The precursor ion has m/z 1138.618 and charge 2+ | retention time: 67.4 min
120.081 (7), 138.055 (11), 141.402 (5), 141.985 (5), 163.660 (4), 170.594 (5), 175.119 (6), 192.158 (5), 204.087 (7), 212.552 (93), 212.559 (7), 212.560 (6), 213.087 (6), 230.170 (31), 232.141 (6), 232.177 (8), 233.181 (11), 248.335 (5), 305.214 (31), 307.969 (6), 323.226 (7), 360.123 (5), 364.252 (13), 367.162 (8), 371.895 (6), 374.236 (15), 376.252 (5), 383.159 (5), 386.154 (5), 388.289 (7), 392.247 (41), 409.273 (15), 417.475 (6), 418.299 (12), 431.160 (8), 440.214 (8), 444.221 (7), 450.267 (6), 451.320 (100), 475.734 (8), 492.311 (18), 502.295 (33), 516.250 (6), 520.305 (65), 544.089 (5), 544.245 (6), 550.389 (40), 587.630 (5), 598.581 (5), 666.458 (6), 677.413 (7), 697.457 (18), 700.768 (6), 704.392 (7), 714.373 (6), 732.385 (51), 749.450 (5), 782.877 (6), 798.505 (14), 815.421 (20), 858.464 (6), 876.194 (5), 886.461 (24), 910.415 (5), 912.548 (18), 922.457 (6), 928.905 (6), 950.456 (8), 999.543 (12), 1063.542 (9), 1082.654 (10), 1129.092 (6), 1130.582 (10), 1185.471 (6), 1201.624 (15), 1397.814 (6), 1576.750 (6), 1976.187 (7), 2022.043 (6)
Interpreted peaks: y(1) (451.32), y(2) (550.39), y(3) (697.46), y(4) (798.51), y(5) (912.55), y(7) (1082.65), y(10) (1397.81), b(1) (392.25), b(2) (520.31), b(4) (732.39), b(6) (950.46), b(7) (1063.54), b(2)-H2O (502.30), b(4)-H2O (714.37), b(5)-CH4SO (815.42), b(6)-CH4SO (886.46), b(7)-CH4SO (999.54), b(8)-CH4SO (1130.58), b(9)-CH4SO (1201.62), a(1) (364.25), a(2) (492.31), a(4) (704.39), a(6) (922.46), PD internal (213.09), PDM(+15.99) internal (360.12), PDM(+15.99)A internal (431.16), PDM(+15.99)AI internal (544.25), imm F (120.08), whole tag (305.21)
Proposed sequence: (+304.21)-SQPDM(+15.99)AIMAVNTFVK(+304.21)
Match confidence: confident, 99%
Competing matches: -
Modifications: a TMTpro tag on the N-terminus, oxidation on M5 and a TMTpro tag on K15
Elemental formula: C88[13C]14H168N20[15N]4O29S2
Explained intensity: 58%
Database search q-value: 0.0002
From protein: AP-1 complex subunit beta-1 (Ap1b1, P52303)
Location: 79-93
Organism: Rattus norvegicus
Neutral mass: 2275.221 Da

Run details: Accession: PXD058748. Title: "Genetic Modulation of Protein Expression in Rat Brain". Sample species: Rattus norvegicus. Sample conditions: material: whole brain. Digestion: trypsin. Spectra were acquired by HCD fragmentation; the instrument was Orbitrap Fusion.